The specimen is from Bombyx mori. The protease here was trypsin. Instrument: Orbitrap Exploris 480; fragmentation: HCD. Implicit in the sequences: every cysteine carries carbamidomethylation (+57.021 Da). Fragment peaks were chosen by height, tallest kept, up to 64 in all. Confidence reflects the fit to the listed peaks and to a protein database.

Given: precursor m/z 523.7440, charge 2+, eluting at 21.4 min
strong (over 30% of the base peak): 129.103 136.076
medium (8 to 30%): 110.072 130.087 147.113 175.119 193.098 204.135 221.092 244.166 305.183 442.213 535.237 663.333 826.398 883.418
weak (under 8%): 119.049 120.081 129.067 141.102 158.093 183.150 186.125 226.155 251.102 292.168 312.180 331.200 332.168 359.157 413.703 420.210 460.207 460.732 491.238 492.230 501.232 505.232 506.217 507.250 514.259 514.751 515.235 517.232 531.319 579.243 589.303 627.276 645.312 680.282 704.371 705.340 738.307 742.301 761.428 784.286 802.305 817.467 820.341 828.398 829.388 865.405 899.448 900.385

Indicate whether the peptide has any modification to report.
None.

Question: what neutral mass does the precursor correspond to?
1045.473 Da, obtained as 2 × (m/z − 1.00728).

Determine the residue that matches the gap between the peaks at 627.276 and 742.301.
A difference of 115.025 is observed; it matches aspartate (D), residue mass 115.027.

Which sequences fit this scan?
YGYKDDTGK, 0.99

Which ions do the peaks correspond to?
y1-H2O = 129.103, y1-NH3 = 130.087, imm(Y) = 136.076, y1 = 147.113, y2-H2O = 186.125, a2 = 193.098, y2 = 204.135, b2 = 221.092, int YK = 292.168, y3 = 305.183, y6++ = 332.168, int KDD = 359.157, y7++ = 413.703, y4 = 420.210, y8++ = 442.213, int KDDT = 460.207, prec-NH3++ = 515.235, y5-H2O = 517.232, y5 = 535.237, b5 = 627.276, y6 = 663.333, b6 = 742.301, y7 = 826.398, y8-H2O = 865.405, y8 = 883.418

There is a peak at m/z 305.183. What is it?
The ion y3 accounts for m/z 305.183: the last 3 residues (TGK), charge 1+.

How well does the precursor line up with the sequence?
Referenced to the computed m/z of 523.7431, the error is +1.7 ppm.

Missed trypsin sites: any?
Cleavage was missed after K4, for a total of 1.